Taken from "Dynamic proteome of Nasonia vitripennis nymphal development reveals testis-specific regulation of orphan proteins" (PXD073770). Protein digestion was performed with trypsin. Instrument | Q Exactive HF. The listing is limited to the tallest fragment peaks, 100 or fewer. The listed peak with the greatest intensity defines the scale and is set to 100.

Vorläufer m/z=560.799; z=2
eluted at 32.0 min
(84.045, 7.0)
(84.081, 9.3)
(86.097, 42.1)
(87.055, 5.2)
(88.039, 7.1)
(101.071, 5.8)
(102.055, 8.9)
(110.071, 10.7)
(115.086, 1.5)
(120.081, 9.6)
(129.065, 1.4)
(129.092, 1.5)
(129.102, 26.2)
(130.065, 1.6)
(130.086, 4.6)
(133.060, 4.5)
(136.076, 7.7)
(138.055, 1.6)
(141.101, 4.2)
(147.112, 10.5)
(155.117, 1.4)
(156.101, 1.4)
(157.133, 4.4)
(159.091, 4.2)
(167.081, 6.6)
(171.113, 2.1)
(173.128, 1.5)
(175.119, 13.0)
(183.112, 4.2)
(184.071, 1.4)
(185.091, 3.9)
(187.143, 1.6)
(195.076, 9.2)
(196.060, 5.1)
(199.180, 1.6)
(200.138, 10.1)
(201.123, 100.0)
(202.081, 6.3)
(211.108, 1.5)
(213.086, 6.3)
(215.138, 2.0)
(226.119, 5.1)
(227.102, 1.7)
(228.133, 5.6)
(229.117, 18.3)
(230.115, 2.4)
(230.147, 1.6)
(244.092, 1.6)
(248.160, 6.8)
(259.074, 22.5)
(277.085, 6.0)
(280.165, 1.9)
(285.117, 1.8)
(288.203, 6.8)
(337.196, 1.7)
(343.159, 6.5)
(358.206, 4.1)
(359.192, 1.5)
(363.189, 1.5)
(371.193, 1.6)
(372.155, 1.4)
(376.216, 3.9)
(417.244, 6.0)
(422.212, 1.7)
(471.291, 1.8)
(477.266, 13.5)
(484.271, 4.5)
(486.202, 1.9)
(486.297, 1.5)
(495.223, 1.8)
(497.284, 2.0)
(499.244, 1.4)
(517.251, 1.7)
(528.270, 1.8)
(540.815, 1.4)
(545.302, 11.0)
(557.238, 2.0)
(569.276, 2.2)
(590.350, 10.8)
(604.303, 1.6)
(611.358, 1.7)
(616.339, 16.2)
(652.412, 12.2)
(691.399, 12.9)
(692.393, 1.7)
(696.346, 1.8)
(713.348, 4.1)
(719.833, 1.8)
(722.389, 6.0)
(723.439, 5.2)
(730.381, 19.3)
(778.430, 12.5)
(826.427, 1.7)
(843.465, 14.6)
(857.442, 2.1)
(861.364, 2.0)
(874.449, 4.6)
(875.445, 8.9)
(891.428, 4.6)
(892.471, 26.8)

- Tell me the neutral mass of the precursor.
  1119.583 Da, which is the difference m/z − 1.00728 multiplied by 2.

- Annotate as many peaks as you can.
  y1 +K at 147.112, y2 +T at 248.160, y3 +Q at 376.216, y4 +T at 477.266, y5 +I at 590.350, y6 +T at 691.399, y7 +S at 778.430, y8 +N at 892.471, b2 +DI at 229.117, b3 +N at 343.159, y1-H2O at 129.102, y1-NH3 at 130.086, y2-H2O at 230.147, y3-H2O at 358.206, y3-NH3 at 359.192, y6-H2O++ at 337.196, y8-H2O at 874.449, y8-NH3 at 875.445, b2-H2O at 211.108, a1 at 88.039, a2 at 201.123, internal NS-H2O at 184.071, internal TI-CO at 187.143, internal IN-CO at 200.138, internal NS at 202.081, internal TI at 215.138, internal IN at 228.133, internal TQ at 230.115, immonium Q-NH3 at 84.045, immonium K-NH3 at 84.081, immonium L/I at 86.097, immonium N at 87.055, immonium Q at 101.071

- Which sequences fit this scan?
  * DINSTITQTK, 99%

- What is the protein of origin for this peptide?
  MICOS complex subunit MIC10 (100114008, A0A7M7G6J6), residues 70 to 79.

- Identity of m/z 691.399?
  The peak at m/z 691.399 is the ion y6, which here means the last 6 residues (TITQTK), charge 1+.

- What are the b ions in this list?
  b2 and b3.

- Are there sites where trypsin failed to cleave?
  None were missed.